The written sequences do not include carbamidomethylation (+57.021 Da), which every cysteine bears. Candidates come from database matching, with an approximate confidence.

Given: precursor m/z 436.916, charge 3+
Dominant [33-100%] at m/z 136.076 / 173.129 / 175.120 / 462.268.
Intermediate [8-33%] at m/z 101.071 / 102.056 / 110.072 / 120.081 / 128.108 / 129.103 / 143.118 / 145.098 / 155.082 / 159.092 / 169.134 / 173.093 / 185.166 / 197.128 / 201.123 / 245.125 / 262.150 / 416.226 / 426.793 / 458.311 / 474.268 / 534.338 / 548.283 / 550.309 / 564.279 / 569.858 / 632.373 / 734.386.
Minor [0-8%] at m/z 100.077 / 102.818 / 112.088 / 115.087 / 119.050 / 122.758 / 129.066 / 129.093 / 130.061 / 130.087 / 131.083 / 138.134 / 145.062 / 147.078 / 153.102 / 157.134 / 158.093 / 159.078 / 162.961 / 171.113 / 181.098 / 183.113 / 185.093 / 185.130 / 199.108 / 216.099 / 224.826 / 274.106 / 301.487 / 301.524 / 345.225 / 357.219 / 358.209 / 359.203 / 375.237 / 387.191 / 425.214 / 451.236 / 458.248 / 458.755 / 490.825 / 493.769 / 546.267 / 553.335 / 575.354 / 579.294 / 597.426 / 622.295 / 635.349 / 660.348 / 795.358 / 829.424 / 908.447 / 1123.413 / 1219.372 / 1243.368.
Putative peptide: KYGGTGLGLSISR, probability 99%
Mods: none
Matched intensity: 28%
Bond coverage: 7 of 12
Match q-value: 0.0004
From protein: histidine kinase (OGH68_27195, A0ABY6IFS0)
Location: 1559-1571
Taxon: Streptomyces peucetius
Observed mass: 1307.726 Da
Fragment matches: y4 at 462.268 | y1 at 175.120 | immonium Y at 136.076 | y6 at 632.373 | y2 at 262.150 | b6 at 564.279 | y2-NH3 at 245.125 | b8 at 734.386 | y1-NH3 at 158.093 | y3 at 375.237 | immonium R-NH3 at 112.088 | y5 at 575.354 | internal GGT at 216.099 | b6-H2O at 546.267 | y3-NH3 at 358.209

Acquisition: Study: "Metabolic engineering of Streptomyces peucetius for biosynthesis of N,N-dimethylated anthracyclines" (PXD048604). Origin (species): Streptomyces peucetius subsp. caesius. Protein digestion was performed with trypsin. Note that the data were acquired on Q Exactive HF with HCD fragmentation.